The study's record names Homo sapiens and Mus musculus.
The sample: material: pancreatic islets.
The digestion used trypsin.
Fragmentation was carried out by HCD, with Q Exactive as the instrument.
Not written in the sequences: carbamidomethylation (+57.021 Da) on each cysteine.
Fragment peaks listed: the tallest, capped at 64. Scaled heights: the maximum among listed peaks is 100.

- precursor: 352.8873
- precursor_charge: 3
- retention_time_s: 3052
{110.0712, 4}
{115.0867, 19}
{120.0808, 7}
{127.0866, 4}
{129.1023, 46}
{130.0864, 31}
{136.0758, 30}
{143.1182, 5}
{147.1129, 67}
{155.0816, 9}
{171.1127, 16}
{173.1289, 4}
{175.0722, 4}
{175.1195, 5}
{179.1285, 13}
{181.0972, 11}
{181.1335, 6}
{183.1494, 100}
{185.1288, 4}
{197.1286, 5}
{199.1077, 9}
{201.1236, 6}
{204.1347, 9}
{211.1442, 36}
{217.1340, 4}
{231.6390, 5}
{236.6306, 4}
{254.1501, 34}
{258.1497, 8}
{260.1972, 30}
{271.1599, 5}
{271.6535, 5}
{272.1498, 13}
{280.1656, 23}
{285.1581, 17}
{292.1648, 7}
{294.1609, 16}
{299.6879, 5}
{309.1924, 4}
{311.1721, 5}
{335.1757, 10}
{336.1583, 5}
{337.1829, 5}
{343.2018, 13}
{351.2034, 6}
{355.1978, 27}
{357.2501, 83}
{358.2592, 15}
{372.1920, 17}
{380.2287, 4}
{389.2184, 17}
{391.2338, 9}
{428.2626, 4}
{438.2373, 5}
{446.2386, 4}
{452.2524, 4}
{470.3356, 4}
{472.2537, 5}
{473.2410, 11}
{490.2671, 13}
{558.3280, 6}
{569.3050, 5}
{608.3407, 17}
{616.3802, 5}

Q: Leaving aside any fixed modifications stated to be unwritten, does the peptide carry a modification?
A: No, nothing to report.

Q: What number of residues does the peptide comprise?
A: 9 residues in total.

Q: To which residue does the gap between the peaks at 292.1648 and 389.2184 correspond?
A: The step is 97.0536; proline (P) has residue mass 97.0528 and matches it.

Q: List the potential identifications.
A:
1. YKPTPIPIK | very high, 99%

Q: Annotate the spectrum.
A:
| m/z | ion |
|---|---|
| 147.1129 | y1 |
| 260.1972 | y2 |
| 357.2501 | y3 |
| 179.1285 | y3^2 |
| 470.3356 | y4 |
| 292.1648 | b2 |
| 389.2184 | b3 |
| 490.2671 | b4 |
| 294.1609 | b5^2 |
| 129.1023 | y1-H2O |
| 130.0864 | y1-NH3 |
| 372.1920 | b3-NH3 |
| 472.2537 | b4-H2O |
| 473.2410 | b4-NH3 |
| 236.6306 | b4-H2O^2 |
| 569.3050 | b5-H2O |
| 285.1581 | b5-H2O^2 |
| 136.0758 | immonium Y |